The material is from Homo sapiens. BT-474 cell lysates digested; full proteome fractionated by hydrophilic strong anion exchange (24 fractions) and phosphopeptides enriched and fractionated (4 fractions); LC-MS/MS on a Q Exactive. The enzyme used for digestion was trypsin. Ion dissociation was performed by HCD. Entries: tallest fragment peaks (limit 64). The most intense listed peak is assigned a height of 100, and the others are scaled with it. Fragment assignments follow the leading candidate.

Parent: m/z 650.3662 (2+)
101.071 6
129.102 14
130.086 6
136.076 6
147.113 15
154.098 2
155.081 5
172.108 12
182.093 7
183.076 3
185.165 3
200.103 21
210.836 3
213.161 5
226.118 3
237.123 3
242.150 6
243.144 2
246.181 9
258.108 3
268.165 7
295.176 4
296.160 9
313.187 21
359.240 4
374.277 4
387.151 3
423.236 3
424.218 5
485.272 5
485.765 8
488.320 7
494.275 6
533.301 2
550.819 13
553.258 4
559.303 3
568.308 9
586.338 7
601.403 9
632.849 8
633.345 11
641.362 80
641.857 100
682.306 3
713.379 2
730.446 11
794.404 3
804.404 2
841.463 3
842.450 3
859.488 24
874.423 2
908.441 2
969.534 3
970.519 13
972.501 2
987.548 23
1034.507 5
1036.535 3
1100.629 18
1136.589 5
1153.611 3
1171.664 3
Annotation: y1 at 147.113, y2 at 246.181, y3 at 374.277, y4 at 488.320, y5 at 601.403, y6 at 730.446, y7 at 859.488, y8 at 987.548, y8^2 at 494.275, y9 at 1100.629, y9^2 at 550.819, y10 at 1171.664, y10^2 at 586.338, b2 at 200.103, b3 at 313.187, b10 at 1153.611, y1-H2O at 129.102, y1-NH3 at 130.086, y8-H2O at 969.534, y8-NH3 at 970.519, y8-H2O^2 at 485.272, y8-NH3^2 at 485.765, b2-H2O at 182.093, b2-NH3 at 183.076, b3-H2O at 295.176, b3-NH3 at 296.160, b4-H2O at 423.236, b4-NH3 at 424.218, b5-NH3 at 553.258, b6-NH3 at 682.306, b7-H2O at 794.404, b8-H2O at 908.441, b9-H2O at 1036.535, b10-NH3 at 1136.589, b10-H2O^2 at 568.308, a1 at 101.071, a2 at 172.108, precursor-H2O^2 at 641.362, precursor-NH3^2 at 641.857, int(IQ) at 242.150, int(NK) at 243.144, int(QE) at 258.108, int(QEE) at 387.151
Best match: QAIQEELNKVK
Estimated confidence: 99%
Alternative assignments: none found
PTMs: none; Bonds covered: 10 of 10; Protein: Serine/threonine-protein kinase MRCK alpha (CDC42BPA, Q5VT25); Taxon: Homo sapiens